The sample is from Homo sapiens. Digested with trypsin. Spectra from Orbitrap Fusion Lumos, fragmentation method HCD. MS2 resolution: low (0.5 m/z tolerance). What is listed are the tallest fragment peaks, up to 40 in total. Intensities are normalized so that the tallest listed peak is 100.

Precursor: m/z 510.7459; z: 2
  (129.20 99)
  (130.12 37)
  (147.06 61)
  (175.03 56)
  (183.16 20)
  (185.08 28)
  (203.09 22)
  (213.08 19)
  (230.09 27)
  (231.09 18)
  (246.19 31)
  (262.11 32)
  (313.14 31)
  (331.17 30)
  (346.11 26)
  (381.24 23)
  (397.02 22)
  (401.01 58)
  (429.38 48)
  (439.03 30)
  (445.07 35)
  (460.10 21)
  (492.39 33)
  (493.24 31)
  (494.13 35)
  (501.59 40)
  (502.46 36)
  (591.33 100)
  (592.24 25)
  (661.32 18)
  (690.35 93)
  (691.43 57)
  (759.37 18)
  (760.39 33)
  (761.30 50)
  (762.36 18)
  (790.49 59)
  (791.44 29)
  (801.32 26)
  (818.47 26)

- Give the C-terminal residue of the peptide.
  Lysine [K].

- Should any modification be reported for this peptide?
  No, there is none to report.

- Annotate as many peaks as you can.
  y(1)-18 = 129.20 | y(1) = 147.06 | a(2) = 175.03 | b(2)-18 = 185.08 | b(2) = 203.09 | y(2) = 246.19 | b(3)-18 = 313.14 | b(3) = 331.17 | precursor-18^2+ = 501.59 | y(5) = 591.33 | y(5) isotope = 592.24 | y(6) = 690.35 | y(7)-17 = 801.32 | y(7) = 818.47

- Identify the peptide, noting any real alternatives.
  #1 DSQVSEEVK [0.99]

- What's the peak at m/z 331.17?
  m/z 331.17 is labelled b(3), which refers to the first 3 residues (DSQ), charge 1+.

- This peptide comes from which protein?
  Secretogranin-1 (CHGB, P05060), residues 145 to 153.

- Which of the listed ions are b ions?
  b2 and b3.

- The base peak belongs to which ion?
  Peak at m/z 591.33, assigned y(5): the last 5 residues (SEEVK), charge 1+.